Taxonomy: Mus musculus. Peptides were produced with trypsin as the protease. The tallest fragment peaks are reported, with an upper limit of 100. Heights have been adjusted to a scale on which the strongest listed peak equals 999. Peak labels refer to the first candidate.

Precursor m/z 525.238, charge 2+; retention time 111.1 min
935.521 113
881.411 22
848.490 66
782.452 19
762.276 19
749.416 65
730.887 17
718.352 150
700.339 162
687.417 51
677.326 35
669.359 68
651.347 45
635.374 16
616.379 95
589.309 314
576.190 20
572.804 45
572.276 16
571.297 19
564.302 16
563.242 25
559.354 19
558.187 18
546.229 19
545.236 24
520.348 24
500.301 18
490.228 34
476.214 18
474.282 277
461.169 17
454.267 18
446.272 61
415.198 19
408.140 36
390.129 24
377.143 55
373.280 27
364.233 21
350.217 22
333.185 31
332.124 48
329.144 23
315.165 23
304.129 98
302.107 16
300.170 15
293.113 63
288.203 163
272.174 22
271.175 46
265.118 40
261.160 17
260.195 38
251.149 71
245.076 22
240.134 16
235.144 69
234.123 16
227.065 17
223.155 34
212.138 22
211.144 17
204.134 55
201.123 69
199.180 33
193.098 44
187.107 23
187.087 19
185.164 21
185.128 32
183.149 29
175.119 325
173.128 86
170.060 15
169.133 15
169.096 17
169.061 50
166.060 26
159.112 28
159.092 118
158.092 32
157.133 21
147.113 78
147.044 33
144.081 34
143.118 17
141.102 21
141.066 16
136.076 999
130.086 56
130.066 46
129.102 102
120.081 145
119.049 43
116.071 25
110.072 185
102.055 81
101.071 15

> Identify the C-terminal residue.
R, that is, arginine.

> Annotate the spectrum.
175.119: y_1, 288.203: y_2, 474.282: y_3, 589.309: y_4, 718.352: y_5, 881.411: y_6, 169.061: b_2, 332.124: b_3, 461.169: b_4, 576.190: b_5, 762.276: b_6, 158.092: y_1-NH3, 271.175: y_2-NH3, 571.297: y_4-H2O, 700.339: y_5-H2O, 558.187: b_5-H2O, 141.066: a_2, 304.129: a_3, 227.065: ED-H2O internal, 245.076: ED internal, 265.118: YE-CO internal, 272.174: WL-CO internal, 293.113: YE internal, 300.170: WL internal, 390.129: YED-H2O internal, 408.140: YED internal, 415.198: DWL internal, 101.071: immonium Q, 102.055: immonium E, 136.076: immonium Y, 159.092: immonium W

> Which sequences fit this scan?
(-17.03)-QGYEDWLR
Confidence: near certain, 99%
Could also be: none close
Apparently also in the isolation window: ISVNDFIIK, 2+, precursor 524.81. Ions: 147.113: y_1, 201.123: b_2, 260.195: y_2, 373.280: y_3, 520.348: y_4, 635.374: y_5, 749.416: y_6, 848.490: y_7, 935.521: y_8